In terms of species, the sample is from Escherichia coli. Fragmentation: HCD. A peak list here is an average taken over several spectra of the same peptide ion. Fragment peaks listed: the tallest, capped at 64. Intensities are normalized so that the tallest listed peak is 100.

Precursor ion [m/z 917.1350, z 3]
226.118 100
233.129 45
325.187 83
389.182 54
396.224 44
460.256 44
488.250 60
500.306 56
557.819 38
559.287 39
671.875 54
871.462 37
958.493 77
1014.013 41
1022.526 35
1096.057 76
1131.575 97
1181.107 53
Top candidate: YPQVAFQSSGGIGDIDDVAALRGTGVR 90%
Modifications: none
Theoretical neutral mass: 2748.3831 Da
Intensity explained: 100%
Cleavages seen: 9 of 26
Protein's organism: Escherichia coli
Residues the ladder does not order: Y1-Q3, G10-D14, I15-D16, V18-R27
Assigned peaks:
226.118 100 internal PQ
233.129 45 a(2)
325.187 83 internal PQV
389.182 54 b(3)
396.224 44 internal PQVA
460.256 44 a(4)
488.250 60 b(4)
500.306 56 y(10)^2
557.819 38 y(11)^2
559.287 39 b(5)
671.875 54 y(13)^2
871.462 37 y(18)^2
958.493 77 y(20)^2
1014.013 41 y(21)-NH3^2
1022.526 35 y(21)^2
1096.057 76 y(22)^2
1131.575 97 y(23)^2
1181.107 53 y(24)^2